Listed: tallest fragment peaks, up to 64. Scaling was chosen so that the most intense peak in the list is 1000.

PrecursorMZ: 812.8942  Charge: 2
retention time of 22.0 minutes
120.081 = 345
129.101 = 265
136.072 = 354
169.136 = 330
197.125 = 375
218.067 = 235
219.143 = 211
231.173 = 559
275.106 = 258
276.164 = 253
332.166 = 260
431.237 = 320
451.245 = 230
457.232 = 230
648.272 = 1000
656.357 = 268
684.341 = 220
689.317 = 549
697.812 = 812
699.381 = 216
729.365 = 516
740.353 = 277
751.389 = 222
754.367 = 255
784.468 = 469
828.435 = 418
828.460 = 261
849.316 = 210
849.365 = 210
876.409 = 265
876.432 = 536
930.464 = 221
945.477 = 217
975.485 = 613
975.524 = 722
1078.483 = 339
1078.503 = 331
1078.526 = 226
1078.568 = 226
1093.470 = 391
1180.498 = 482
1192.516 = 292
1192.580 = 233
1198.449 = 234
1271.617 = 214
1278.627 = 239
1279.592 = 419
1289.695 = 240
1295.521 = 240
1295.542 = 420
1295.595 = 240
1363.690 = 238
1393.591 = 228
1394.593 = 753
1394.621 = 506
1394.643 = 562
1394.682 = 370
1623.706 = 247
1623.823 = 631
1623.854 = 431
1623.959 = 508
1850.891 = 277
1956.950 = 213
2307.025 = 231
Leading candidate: VPPHPQTAFCNSDLV, 0.99
PTMs: none
Molecular formula: C72H109N19O22S
Calculated mass: 1623.7715 Da
Backbone bonds with an ion: 10 of 14
Protein: Metalloproteinase inhibitor 1 (TIMP1, P01033)
Taxon: Homo sapiens
Neutral mass: 1623.774 Da
Stretches of unproven order: V1-P2, P3-H4, P5-Q6, T7-A8
Matched peaks:
ion	m/z
imm F	120.081
a2	169.136
b2	197.125
y2	231.173
b4	431.237
b6	656.357
b13²⁺	697.812
b14²⁺	754.367
b8	828.435
b9	975.524
b10	1078.503
b11	1192.580
b12	1279.592
b13	1394.621

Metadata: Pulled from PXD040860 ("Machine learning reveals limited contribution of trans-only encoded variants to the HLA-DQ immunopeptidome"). The specimen is from Homo sapiens. Sample conditions: run type: fraction series; strain: IHW09052; material: HLA-homozygous B lymphoblastoid cells; medium: RPMI with 15% fetal bovine serum and sodium pyruvate; extract: HLA-DQ-bound peptides (SPVL3 antibody affinity eluate); fraction: RP-HPLC fraction 22. Digestion: none; peptides measured without protease treatment. Instrument of acquisition: TripleTOF 5600.